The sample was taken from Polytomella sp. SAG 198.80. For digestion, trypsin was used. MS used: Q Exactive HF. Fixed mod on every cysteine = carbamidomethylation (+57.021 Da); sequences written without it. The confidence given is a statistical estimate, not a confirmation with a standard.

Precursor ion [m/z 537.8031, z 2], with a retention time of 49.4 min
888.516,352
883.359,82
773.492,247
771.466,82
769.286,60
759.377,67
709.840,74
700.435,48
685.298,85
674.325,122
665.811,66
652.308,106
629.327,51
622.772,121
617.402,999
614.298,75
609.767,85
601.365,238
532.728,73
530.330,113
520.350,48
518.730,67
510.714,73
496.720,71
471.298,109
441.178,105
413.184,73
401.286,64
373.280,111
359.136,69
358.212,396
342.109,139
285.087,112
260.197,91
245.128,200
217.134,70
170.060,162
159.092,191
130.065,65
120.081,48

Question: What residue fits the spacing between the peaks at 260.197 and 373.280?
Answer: The match is leucine or isoleucine (L/I): gap 113.083, residue mass 113.084.

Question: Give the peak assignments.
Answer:
120.08 imm. F
159.09 imm. W
260.20 y2
358.21 internal PFL
359.14 b3
373.28 y3
471.30 internal PFLL
520.35 y4
617.40 y5
773.49 y7
888.52 y8

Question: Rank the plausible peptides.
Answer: WDGVPFLLK (0.99)